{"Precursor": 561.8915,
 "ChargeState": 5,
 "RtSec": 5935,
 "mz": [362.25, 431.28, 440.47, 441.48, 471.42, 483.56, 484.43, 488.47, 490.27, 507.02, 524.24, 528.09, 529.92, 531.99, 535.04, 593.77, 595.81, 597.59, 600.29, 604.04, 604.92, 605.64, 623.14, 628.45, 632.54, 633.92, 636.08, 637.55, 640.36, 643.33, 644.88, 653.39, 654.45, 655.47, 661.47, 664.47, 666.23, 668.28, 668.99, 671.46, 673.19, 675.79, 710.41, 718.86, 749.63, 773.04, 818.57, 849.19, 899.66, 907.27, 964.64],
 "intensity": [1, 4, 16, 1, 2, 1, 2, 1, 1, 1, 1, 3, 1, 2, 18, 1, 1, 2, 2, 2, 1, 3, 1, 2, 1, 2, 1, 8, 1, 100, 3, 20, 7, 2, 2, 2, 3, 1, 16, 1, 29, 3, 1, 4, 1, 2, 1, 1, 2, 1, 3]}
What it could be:
1. DDAKLKEWIIEREWNPEYKPFV, 0.99
Modified residues: none; Elemental formula: C132H193N31O37; Error: +1.3 ppm; Share of listed intensity explained: 50%; From protein: NAD-dependent malic enzyme (mae2, P40375); Neutral mass: 2804.421 Da; Stretches of unproven order: D1-N15, P16-E17, Y18-V22
Peak assignments: 643.33 is b15^3+ | 653.39 is y5 | 440.47 is y7^2+ | 654.45 is y5 13C

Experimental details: In terms of species, the sample is from Schizosaccharomyces pombe OY26. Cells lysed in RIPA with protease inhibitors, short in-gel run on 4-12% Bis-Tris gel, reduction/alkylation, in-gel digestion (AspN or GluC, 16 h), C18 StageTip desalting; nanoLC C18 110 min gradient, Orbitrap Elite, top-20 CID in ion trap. Conditions of this sample: strain: oy26; material: whole cell lysate; extract: in-gel digest with AspN. Proteins were digested with Asp-N. The fragmentation method was CID, and the measurements were made on LTQ Orbitrap Elite. Fragments were measured at unit resolution, so match them within 0.5 m/z.